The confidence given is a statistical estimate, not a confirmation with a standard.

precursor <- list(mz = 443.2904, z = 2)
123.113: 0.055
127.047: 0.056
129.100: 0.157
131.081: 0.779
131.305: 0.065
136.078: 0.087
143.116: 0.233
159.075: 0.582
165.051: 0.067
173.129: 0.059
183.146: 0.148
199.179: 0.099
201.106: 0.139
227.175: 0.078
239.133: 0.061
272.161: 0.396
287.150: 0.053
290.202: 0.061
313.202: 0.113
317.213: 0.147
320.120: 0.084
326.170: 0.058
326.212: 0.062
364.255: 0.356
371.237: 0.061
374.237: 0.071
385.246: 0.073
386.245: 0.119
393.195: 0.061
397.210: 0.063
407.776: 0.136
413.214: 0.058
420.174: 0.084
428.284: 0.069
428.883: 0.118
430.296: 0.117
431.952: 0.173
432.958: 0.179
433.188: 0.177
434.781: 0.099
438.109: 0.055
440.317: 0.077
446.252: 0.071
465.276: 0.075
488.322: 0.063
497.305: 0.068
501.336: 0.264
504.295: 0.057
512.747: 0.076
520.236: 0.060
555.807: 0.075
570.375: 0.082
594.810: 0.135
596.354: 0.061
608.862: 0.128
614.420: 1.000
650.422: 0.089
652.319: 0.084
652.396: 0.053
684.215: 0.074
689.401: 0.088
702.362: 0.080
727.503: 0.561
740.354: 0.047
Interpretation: SALLALGLK [very high]
Mods: none
Elemental formula: C41H76N10O11
Calculated mass: 884.5695 Da
Explained intensity: 52%
From protein: Splicing factor 3A subunit 3 (SF3A3, Q12874)
Order taken from the database: S1-A2, G7-K9
Annotation:
y1-H2O: 129.100
a2: 131.081
b2: 159.075
int(LL-CO): 199.179
int(LL): 227.175
b3: 272.161
y3: 317.213
y7^2: 364.255
b4: 385.246
y4: 430.296
precursor-NH3^2: 434.781
y5: 501.336
y6: 614.420
y7: 727.503

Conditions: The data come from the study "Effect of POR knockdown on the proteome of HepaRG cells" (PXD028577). Biological source: Homo sapiens. Conditions of this sample: strain: HepaRG; material: differentiated HepaRG cells; genotype: vector control. Proteins were digested with trypsin. The experiment used 6550 iFunnel Q-TOF LC/MS as its mass spectrometer.